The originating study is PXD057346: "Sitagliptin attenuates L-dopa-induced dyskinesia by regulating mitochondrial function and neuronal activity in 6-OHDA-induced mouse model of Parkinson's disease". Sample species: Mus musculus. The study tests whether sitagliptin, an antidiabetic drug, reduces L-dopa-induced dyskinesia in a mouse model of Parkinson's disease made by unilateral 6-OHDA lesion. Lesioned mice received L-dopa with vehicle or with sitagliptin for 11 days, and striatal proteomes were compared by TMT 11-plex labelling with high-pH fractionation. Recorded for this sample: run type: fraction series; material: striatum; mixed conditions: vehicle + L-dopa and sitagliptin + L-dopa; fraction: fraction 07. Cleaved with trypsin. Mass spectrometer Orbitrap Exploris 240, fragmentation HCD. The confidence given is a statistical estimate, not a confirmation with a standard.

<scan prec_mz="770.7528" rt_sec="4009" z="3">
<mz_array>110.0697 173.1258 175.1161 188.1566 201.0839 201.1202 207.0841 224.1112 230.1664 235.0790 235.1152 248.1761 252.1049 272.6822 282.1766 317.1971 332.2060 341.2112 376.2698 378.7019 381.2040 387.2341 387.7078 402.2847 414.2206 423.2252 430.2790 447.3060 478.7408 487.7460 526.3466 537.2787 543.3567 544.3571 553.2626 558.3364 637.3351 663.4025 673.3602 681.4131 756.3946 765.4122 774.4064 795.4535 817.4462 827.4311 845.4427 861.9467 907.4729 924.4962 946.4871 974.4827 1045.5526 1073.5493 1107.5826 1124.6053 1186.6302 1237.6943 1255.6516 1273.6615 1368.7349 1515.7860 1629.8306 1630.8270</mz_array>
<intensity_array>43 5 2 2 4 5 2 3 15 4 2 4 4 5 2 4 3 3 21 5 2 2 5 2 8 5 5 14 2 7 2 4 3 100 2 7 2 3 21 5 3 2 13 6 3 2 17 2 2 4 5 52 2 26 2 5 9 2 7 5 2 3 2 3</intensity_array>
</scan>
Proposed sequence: (+229.16)-SLQDTAEVLSLENHPAK(+229.16) (99%)
Modified residues: a TMT 6/10/11-plex tag on the N-terminus and a TMT 6/10/11-plex tag on K17 | Chemical formula: C95[13C]8H170N24[15N]2O33 | Explained intensity: 87% | Backbone bonds with an ion: 16 of 16 | Organism: Mus musculus | Observed mass: 2309.237 Da | Stretches of unproven order: none
Annotation:
  376.2698 y1
  447.3060 y2
  544.3571 y3
  272.6822 y3^2
  681.4131 y4
  341.2112 y4^2
  795.4535 y5
  924.4962 y6
  1124.6053 y8
  1237.6943 y9
  317.1971 b1
  430.2790 b2
  558.3364 b3
  673.3602 b4
  774.4064 b5
  845.4427 b6
  974.4827 b7
  1073.5493 b8
  1186.6302 b9
  1273.6615 b10
  1515.7860 b12
  1629.8306 b13
  526.3466 y3-H2O
  663.4025 y4-H2O
  907.4729 y6-NH3
  1107.5826 y8-NH3
  756.3946 b5-H2O
  827.4311 b6-H2O
  1255.6516 b10-H2O
  1368.7349 b11-H2O
  402.2847 a2
  817.4462 a6
  946.4871 a7
  1045.5526 a8
  173.1258 internal-LS-CO
  201.0839 internal-AE
  201.1202 internal-LS
  224.1112 internal-NH-CO
  235.1152 internal-HP
  252.1049 internal-NH
  110.0697 imm. H
  230.1664 cleaved tag
  1630.8270 b13 13C